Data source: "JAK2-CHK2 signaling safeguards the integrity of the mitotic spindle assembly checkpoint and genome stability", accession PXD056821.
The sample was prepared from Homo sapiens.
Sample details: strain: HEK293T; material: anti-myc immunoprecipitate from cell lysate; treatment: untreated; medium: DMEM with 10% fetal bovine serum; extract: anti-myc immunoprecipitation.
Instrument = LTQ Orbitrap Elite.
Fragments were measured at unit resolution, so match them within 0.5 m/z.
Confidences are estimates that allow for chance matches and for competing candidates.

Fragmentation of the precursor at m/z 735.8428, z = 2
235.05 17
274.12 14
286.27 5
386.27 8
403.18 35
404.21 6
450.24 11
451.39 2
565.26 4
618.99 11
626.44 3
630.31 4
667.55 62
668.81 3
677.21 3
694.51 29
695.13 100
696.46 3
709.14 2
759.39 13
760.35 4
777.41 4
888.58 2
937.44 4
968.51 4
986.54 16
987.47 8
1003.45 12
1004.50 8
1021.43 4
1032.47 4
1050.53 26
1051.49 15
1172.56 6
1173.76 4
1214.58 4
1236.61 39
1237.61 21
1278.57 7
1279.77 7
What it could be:
1) HPWLQDEDM(ox)KR (very strong)
Mods: oxidation on M9
Protein match: Serine/threonine-protein kinase Chk2 (CHEK2, O96017)
Protein positions: 483-493
Neutral mass: 1469.671 Da
Stretches of unproven order: Q5-D6, M9-R11
Fragment ions:
y10++	667.55
y9+	1236.61
b3-H2O+	403.18
y5+	694.51
y8+	1050.53
y9+ 13C	1237.61
b2+	235.05
y8+ 13C	1051.49
b6-H2O+	759.39
b8-H2O+	1003.45
y9++	618.99
y3+	450.24
b8-H2O+ 13C	1004.50
b10-H2O+	1278.57
y2-NH3+	286.27
y8-H2O+	1032.47
y4+	565.26
b8+	1021.43
b6+	777.41
y7+	937.44
y3+ 13C	451.39
b7-H2O+	888.58